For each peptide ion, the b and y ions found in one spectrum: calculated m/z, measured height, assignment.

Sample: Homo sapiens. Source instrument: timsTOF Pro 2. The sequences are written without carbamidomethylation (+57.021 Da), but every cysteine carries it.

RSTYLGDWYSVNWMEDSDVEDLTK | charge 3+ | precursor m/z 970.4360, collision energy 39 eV
#1 pk 1628.75 29 (b13)
#2 pk 1581.67 18 (y13)
#3 pk 1328.63 21 (b11)
#4 pk 1281.55 88 (y11)
#5 pk 1229.56 5 (b10)
#6 pk 1150.51 62 (y10)
#7 pk 1045.95 30 (b17^2)
#8 pk 1021.47 45 (y9)
#9 pk 1002.43 39 (b16^2)
#10 pk 979.46 19 (b8)
#11 pk 965.92 61 (y16^2)
#12 pk 944.92 63 (b15^2)
#13 pk 906.44 47 (y8)
#14 pk 840.87 30 (y14^2)
#15 pk 819.41 46 (y7)
#16 pk 814.88 50 (b13^2)
#17 pk 793.38 46 (b7)
#18 pk 791.34 98 (y13^2)
#19 pk 734.32 100 (y12^2)
#20 pk 704.38 20 (y6)
#21 pk 641.28 64 (y11^2)
#22 pk 605.31 77 (y5)
#23 pk 571.77 68 (b9^2)
#24 pk 508.25 47 (b4)
#25 pk 476.27 82 (y4)
#26 pk 361.24 69 (y3)

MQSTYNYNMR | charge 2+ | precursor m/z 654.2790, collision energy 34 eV
#1 pk 1048.45 100 (y8)
#2 pk 961.42 31 (y7)
#3 pk 860.37 59 (y6)
#4 pk 697.31 58 (y5)
#5 pk 583.27 72 (y4)
#6 pk 420.20 65 (y3)
#7 pk 347.14 54 (b3)
#8 pk 260.11 98 (b2)

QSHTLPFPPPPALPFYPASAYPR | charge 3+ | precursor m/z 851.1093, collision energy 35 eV
#1 pk 1643.86 7 (y15)
#2 pk 1546.81 15 (y14)
#3 pk 1449.75 34 (y13)
#4 pk 1383.74 16 (b13)
#5 pk 1270.66 40 (b12)
#6 pk 1168.61 33 (y21^2)
#7 pk 1168.58 54 (y10)
#8 pk 1071.53 13 (y9)
#9 pk 1005.52 15 (b9)
#10 pk 993.02 36 (y18^2)
#11 pk 944.49 22 (y17^2)
#12 pk 924.46 37 (y8)
#13 pk 908.46 25 (b8)
#14 pk 895.97 45 (b16^2)
#15 pk 870.96 34 (y16^2)
#16 pk 822.43 59 (y15^2)
#17 pk 814.44 40 (b15^2)
#18 pk 811.41 33 (b7)
#19 pk 773.91 41 (y14^2)
#20 pk 761.39 28 (y7)
#21 pk 692.37 100 (b13^2)
#22 pk 635.83 27 (b12^2)
#23 pk 584.79 84 (y10^2)
#24 pk 567.29 33 (b5)
#25 pk 551.79 75 (b10^2)
#26 pk 536.27 37 (y9^2)
#27 pk 503.26 31 (b9^2)
#28 pk 454.73 43 (b8^2)